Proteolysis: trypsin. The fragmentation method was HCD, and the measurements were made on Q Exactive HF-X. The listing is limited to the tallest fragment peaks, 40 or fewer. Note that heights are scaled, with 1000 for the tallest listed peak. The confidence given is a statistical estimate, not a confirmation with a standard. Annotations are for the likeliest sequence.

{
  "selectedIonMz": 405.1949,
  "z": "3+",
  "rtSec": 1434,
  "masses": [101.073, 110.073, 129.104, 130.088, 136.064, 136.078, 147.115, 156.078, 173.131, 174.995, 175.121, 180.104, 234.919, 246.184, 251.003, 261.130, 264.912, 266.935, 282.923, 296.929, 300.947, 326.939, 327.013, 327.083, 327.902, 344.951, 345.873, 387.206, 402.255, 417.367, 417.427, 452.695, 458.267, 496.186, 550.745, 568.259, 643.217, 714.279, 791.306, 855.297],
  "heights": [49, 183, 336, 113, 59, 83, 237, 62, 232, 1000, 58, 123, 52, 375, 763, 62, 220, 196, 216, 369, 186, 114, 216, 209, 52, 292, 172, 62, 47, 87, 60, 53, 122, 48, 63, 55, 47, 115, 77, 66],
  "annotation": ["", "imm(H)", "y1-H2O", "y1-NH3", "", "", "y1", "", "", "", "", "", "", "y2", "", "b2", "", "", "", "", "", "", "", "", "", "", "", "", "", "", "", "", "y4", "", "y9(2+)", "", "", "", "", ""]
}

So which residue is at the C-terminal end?
Residue: lysine (K).

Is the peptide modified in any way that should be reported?
Yes, the peptide bears oxidation on M2.

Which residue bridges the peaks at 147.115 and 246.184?
Here the gap is 99.069, a match for valine (V) with its residue mass of 99.068.

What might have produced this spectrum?
IM[+15.9949]ENDHPDVK (confident, 99%)